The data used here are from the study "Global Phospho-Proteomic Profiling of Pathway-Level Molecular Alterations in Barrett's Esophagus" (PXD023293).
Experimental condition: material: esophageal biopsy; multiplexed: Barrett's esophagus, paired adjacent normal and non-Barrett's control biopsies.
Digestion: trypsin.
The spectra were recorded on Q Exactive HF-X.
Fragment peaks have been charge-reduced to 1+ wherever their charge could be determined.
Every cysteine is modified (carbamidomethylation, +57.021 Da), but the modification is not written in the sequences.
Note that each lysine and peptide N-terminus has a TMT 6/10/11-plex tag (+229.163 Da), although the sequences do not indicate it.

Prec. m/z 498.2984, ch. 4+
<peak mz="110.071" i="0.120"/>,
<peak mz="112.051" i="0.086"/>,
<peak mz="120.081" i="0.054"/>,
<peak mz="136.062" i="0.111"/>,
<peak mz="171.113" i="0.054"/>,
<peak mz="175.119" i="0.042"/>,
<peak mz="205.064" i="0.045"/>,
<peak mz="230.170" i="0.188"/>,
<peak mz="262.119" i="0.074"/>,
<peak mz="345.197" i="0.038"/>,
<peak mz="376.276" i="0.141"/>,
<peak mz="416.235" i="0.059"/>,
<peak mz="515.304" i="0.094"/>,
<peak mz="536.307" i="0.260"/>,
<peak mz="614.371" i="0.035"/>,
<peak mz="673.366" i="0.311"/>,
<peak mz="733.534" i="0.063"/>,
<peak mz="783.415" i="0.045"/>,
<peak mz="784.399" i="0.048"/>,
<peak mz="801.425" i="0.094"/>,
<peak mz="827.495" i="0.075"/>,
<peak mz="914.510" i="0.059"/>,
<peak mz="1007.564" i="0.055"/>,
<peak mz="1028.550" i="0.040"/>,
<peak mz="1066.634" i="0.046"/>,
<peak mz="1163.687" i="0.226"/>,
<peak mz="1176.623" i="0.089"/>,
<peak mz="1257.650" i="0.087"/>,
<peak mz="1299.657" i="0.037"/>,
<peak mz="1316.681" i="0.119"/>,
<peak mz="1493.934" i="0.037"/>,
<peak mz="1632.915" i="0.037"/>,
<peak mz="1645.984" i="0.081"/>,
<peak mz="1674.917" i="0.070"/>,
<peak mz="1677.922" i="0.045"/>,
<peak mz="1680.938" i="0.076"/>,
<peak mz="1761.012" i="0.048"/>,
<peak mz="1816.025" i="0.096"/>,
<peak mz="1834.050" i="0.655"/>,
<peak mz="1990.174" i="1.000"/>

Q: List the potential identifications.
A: DAVVGRPSMDKK (prob. 0.99)

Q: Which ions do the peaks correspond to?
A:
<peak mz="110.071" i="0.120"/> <n/a>,
<peak mz="112.051" i="0.086"/> <n/a>,
<peak mz="120.081" i="0.054"/> <n/a>,
<peak mz="136.062" i="0.111"/> <n/a>,
<peak mz="171.113" i="0.054"/> <n/a>,
<peak mz="175.119" i="0.042"/> <n/a>,
<peak mz="205.064" i="0.045"/> <n/a>,
<peak mz="230.170" i="0.188"/> <whole tag>,
<peak mz="262.119" i="0.074"/> <n/a>,
<peak mz="345.197" i="0.038"/> <b1>,
<peak mz="376.276" i="0.141"/> <y1>,
<peak mz="416.235" i="0.059"/> <b2>,
<peak mz="515.304" i="0.094"/> <b3>,
<peak mz="536.307" i="0.260"/> <n/a>,
<peak mz="614.371" i="0.035"/> <b4>,
<peak mz="673.366" i="0.311"/> <n/a>,
<peak mz="733.534" i="0.063"/> <y2>,
<peak mz="783.415" i="0.045"/> <n/a>,
<peak mz="784.399" i="0.048"/> <n/a>,
<peak mz="801.425" i="0.094"/> <n/a>,
<peak mz="827.495" i="0.075"/> <b6>,
<peak mz="914.510" i="0.059"/> <n/a>,
<peak mz="1007.564" i="0.055"/> <n/a>,
<peak mz="1028.550" i="0.040"/> <n/a>,
<peak mz="1066.634" i="0.046"/> <y5>,
<peak mz="1163.687" i="0.226"/> <y6>,
<peak mz="1176.623" i="0.089"/> <n/a>,
<peak mz="1257.650" i="0.087"/> <b10>,
<peak mz="1299.657" i="0.037"/> <n/a>,
<peak mz="1316.681" i="0.119"/> <n/a>,
<peak mz="1493.934" i="0.037"/> <n/a>,
<peak mz="1632.915" i="0.037"/> <n/a>,
<peak mz="1645.984" i="0.081"/> <y11>,
<peak mz="1674.917" i="0.070"/> <n/a>,
<peak mz="1677.922" i="0.045"/> <n/a>,
<peak mz="1680.938" i="0.076"/> <n/a>,
<peak mz="1761.012" i="0.048"/> <n/a>,
<peak mz="1816.025" i="0.096"/> <n/a>,
<peak mz="1834.050" i="0.655"/> <n/a>,
<peak mz="1990.174" i="1.000"/> <prec>

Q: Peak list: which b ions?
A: b1, b2, b3, b4, b6 and b10.

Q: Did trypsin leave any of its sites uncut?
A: 1, C-terminal to K11.

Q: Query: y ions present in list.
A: y1, y2, y5, y6 and y11.

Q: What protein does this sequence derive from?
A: Atlastin-3 (ATL3, Q6DD88), residues 528 to 539.